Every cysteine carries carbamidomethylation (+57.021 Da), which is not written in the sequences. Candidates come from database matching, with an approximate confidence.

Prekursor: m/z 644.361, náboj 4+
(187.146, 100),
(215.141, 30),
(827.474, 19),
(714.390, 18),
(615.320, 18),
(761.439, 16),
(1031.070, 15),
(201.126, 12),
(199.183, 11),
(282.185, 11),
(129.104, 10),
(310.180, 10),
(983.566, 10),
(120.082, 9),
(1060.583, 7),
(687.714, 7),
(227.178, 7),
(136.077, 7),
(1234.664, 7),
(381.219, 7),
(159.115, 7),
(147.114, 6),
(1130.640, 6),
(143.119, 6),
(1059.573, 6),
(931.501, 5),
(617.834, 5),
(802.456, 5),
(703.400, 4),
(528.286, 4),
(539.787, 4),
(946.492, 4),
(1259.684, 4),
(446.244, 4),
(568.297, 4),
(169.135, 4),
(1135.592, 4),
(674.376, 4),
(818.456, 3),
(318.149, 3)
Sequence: TLLSVPGYKEKVEFGVLVSFAYK, fairly confident
Calculated mass: 2573.4145 Da
Intensity explained: 75%
Bond coverage: 12 of 22
Source protein: Valine--tRNA ligase (VARS1, P26640)
Position in protein: 499-521
Precursor neutral mass: 2573.415 Da
Annotated peaks: 187.146 -> a2, 215.141 -> b2, 827.474 -> y7, 714.390 -> y6, 615.320 -> y5, 1031.070 -> y18^2, 201.126 -> LS internal, 199.183 -> LL-CO internal, 129.104 -> y1-H2O, 310.180 -> y2, 983.566 -> y9, 120.082 -> immonium F, 687.714 -> y18^3, 227.178 -> LL internal, 136.077 -> immonium Y, 381.219 -> y3, 147.114 -> y1, 1130.640 -> y10, 528.286 -> y4, 1259.684 -> y11, 446.244 -> PGYK internal, 318.149 -> PGY internal

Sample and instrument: Material from Homo sapiens was analysed. The protease used was trypsin. Fragmentation | HCD.